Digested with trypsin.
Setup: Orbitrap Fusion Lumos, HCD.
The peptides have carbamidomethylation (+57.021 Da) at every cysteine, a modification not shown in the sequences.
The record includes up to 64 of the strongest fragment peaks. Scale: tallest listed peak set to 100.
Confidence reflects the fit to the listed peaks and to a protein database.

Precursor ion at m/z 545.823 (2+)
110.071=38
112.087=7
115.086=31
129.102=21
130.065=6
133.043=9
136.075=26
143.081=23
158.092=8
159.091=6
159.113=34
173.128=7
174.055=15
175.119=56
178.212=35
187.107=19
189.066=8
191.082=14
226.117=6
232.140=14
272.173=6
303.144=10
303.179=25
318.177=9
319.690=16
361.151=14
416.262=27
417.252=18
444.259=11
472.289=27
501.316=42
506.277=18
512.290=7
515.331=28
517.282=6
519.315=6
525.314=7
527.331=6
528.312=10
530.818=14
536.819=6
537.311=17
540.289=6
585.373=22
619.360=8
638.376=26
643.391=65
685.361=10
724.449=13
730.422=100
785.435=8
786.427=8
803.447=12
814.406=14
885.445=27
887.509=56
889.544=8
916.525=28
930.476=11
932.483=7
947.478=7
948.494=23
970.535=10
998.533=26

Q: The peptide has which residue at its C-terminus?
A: R = arginine.

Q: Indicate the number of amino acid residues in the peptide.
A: 9 residues long.

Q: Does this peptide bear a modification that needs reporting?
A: Negative.

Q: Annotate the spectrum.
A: y1 +R (175.119), y4 +PSL (472.289), y5 +L (585.373), b2 +SV (187.107), b4 +YR (506.277), b5 +L (619.360), b7 +PS (803.447), b8 +L (916.525), y1-NH3 (158.092), y6-NH3 (724.449), y7-NH3 (887.509), y7-NH3++ (444.259), b7-H2O (785.435), b7-NH3 (786.427), a2 (159.113), parent-H2O++ (536.819), parent-NH3++ (537.311), imm. R-NH3 (112.087), imm. Y (136.075)

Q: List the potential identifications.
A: SVYRLPSLR [99%]

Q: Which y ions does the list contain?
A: y1, y4 and y5.

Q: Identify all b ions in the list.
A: b2, b4, b5, b7 and b8.

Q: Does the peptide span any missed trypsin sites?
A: 1: after R4.